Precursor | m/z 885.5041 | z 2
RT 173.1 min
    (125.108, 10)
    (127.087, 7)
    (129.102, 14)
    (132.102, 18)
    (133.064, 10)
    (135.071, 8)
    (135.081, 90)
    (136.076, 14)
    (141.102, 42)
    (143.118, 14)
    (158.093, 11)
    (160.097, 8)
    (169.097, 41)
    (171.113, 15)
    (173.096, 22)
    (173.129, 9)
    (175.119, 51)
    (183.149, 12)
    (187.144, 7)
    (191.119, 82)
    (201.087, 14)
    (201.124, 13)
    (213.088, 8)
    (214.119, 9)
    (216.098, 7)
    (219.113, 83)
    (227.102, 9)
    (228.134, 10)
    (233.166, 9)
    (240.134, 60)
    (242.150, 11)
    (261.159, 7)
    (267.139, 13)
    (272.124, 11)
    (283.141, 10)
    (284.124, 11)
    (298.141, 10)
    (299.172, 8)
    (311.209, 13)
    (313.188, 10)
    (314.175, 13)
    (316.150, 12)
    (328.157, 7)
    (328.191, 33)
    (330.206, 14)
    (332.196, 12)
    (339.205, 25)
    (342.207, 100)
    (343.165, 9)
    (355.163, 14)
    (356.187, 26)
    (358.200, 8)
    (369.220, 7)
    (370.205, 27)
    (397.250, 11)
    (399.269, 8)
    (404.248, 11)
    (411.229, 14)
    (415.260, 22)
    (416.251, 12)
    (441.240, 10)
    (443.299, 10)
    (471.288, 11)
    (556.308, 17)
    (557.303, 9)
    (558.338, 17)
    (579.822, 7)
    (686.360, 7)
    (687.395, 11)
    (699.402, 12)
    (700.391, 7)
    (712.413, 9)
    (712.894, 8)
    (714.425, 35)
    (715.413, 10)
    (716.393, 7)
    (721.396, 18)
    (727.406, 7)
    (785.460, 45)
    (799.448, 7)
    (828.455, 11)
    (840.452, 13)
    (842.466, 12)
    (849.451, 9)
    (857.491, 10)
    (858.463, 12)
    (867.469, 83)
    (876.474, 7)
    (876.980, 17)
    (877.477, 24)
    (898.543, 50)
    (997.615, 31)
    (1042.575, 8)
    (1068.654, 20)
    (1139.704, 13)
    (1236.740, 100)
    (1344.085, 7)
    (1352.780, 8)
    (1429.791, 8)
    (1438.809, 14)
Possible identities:
#1 AFLSDPAAVLAGVAAAVAR: high, 99%
Modifications: none; Elemental formula: C80H132N22O23; Error: +5.7 ppm; Organism: Chlamydomonas reinhardtii; Observed mass: 1768.994 Da
Assignments:
y1-NH3 158.093
y1 175.119
a2 191.119
int. AAA 214.119
b2 219.113
int. AGV 228.134
int. PAA 240.134
int. AAV 242.150
int. DPA 284.124
int. LSD-H2O 298.141
int. AGVA 299.172
int. VAAA 313.188
int. LSD 316.150
b3 332.196
int. PAAV 339.205
int. DPAA 355.163
y6 558.338
y8 714.425
y9 785.460
precursor-NH3^2 876.980
precursor-NH3^2 13C 877.477
y10 898.543
y11 997.615
y12 1068.654
y14 1236.740
y16 1438.809

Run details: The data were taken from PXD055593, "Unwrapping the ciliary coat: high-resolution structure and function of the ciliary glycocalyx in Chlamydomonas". Species of origin: Chlamydomonas reinhardtii. Sample details: strain: M32; genotype: wild type; material: isolated cilia. Cleavage enzyme: trypsin. Instrument = Q Exactive HF; fragmentation = HCD.